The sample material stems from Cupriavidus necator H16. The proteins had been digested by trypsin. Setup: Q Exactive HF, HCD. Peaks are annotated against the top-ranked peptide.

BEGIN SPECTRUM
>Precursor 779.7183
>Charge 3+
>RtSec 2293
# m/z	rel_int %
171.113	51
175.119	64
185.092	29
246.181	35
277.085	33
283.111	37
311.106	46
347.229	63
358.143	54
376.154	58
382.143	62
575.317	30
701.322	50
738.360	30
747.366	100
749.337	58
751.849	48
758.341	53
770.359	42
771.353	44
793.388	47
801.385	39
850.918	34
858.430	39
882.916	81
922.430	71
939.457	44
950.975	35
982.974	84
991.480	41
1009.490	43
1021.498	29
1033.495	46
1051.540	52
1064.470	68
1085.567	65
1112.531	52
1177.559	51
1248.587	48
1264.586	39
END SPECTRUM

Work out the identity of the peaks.
175.119: y1, 575.317: y5, 793.388: y7, 922.430: y8, 1021.498: y9, 1264.586: y11, 701.322: y12++, 751.849: y13++, 801.385: y14++, 882.916: y15++, 939.457: y16++, 982.974: y17++, 1033.495: y18++, 1112.531: y20++, 171.113: b2, 858.430: y8-CH4SO, 850.918: y15-CH4SO++, 950.975: y17-CH4SO++

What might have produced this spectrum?
LGTTSLYVTHDQVEAM[Oxidation]TLADR (prob. 0.99)

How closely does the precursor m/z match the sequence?
From the calculated m/z, 779.7179, an error of +0.5 ppm follows.

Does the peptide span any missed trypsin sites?
Zero missed sites.

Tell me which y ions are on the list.
y1, y5, y7, y8, y9, y11, y12, y13, y14, y15, y16, y17, y18 and y20.

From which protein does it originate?
sn-glycerol-3-phosphate import ATP-binding protein UgpC (ugpC, Q0K998), residues 184 to 204.